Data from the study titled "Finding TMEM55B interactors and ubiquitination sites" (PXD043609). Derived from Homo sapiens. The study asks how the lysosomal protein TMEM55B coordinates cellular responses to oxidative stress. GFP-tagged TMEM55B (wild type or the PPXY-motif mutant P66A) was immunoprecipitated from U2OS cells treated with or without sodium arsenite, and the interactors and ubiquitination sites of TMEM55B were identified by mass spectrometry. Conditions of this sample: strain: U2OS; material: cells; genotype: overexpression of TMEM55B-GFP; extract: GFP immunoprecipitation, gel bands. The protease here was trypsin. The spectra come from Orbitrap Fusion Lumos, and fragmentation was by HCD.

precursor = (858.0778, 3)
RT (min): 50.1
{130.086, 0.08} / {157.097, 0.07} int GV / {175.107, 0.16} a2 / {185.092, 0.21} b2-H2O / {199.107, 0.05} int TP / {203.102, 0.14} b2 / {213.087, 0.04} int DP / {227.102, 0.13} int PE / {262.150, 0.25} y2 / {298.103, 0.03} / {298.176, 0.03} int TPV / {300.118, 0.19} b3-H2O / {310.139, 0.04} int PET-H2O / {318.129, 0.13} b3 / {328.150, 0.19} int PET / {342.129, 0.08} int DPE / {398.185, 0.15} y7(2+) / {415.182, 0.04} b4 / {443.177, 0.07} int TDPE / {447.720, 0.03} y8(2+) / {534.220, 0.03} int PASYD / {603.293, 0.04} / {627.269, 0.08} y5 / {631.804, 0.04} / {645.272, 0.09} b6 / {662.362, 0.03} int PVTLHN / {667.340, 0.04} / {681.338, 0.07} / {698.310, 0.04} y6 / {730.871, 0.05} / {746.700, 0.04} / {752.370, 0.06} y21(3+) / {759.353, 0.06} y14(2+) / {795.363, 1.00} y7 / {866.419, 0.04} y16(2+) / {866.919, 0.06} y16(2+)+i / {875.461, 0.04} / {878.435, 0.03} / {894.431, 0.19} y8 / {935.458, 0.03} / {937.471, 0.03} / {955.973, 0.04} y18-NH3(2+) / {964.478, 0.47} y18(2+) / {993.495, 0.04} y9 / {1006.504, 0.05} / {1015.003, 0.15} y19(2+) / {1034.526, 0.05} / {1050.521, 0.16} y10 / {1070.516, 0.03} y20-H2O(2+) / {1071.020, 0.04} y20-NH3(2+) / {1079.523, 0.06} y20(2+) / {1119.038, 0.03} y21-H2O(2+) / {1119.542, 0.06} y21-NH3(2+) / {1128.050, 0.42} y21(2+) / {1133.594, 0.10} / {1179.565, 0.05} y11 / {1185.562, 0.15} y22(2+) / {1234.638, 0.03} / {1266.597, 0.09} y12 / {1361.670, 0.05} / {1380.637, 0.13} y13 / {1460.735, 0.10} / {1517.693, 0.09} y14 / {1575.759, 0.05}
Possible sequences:
#1 TTDPETPVTLHNSEGVVPASYDSR 99%
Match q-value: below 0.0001 | Residues whose order the peaks leave open: P7-V8, T9-L10, S20-D22, S23-R24